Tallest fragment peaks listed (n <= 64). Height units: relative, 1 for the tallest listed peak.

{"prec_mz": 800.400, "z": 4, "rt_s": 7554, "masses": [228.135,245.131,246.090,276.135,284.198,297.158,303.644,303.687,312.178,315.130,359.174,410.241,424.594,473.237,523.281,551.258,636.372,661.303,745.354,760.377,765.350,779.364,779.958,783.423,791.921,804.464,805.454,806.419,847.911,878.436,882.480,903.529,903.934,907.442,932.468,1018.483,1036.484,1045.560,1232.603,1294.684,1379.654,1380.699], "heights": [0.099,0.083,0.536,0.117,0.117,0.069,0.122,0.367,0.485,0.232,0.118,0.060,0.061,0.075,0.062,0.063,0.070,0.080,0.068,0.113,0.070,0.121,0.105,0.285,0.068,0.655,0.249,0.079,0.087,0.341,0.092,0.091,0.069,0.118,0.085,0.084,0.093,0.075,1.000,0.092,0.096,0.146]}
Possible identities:
1. IAVFASGNGSNFQVIGEQFPVEFVFSDHR [0.90]
Mods: none | Elemental formula: C147H212N38O43 | Calculated monoisotopic mass: 3197.5570 Da | Bonds covered: 10 of 28 | From protein: Phosphoribosylglycinamide formyltransferase (purN, A0AAX1K1L7) | Position in protein: 5-33 | Species: Streptococcus mutans | Order not fixed by the main ion series: I1-V3, F4-N11, F12-V14, I15-Q18, P20-V21, F25-D27, H28-R29
Fragment ions: 284.198 b3, 312.178 y2, 315.130 GEQ internal, 473.237 FPVE internal, 661.303 y5, 745.354 y12-18(2+), 760.377 y6, 903.934 y15(2+), 907.442 y7, 1018.483 b11, 1036.484 y8, 1232.603 y10, 1379.654 y11

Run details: Sample species: Streptococcus mutans serotype C. Conditions of this sample: material: cytoplasmic membrane; medium: Terleckyj defined medium; genotype: wild type. The proteins underwent trypsin digestion. Instrument: Q Exactive HF.